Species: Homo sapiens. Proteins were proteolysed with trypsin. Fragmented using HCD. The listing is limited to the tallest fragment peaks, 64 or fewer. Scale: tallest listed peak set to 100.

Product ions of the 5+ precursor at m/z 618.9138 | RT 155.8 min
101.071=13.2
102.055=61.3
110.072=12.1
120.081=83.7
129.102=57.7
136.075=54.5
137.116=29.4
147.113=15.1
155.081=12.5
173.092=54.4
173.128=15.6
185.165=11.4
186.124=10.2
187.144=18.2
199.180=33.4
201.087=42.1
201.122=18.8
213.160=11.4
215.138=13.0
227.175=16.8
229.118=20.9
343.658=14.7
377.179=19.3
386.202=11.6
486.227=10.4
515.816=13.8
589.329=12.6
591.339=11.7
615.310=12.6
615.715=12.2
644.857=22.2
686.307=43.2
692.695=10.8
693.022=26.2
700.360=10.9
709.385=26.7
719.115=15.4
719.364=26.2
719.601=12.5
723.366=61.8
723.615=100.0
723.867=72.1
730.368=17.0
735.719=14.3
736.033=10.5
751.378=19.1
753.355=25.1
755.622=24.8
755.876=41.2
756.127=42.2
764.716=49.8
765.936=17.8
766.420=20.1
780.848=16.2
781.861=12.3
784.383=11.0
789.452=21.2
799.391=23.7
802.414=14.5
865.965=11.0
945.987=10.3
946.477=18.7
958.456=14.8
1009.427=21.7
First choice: AEERAELSEGKC(cam)AELEEELKTVTNNLK (0.99)
Calculated mass: 3089.5187 Da; Explained intensity: 36%; From protein: Tropomyosin alpha-1 chain (TPM1, P09493); Residues: 179-205; Precursor neutral mass: 3089.533 Da
Peak identities: [(102.055, "immonium E"), (129.102, "y1-H2O"), (173.092, "a2"), (764.716, "y20^3+"), (686.307, "b6"), (201.087, "b2"), (709.385, "y12^2+"), (799.391, "b7"), (644.857, "y11^2+"), (789.452, "y7"), (765.936, "y13^2+"), (780.848, "b14^2+"), (147.113, "y1"), (343.658, "b6^2+"), (802.414, "y21^3+"), (735.719, "y19^3+"), (515.816, "y9^2+"), (589.329, "y5"), (615.310, "p-H2O^5+"), (865.965, "y15^2+"), (692.695, "y18^3+"), (486.227, "b4"), (945.987, "y16^2+")]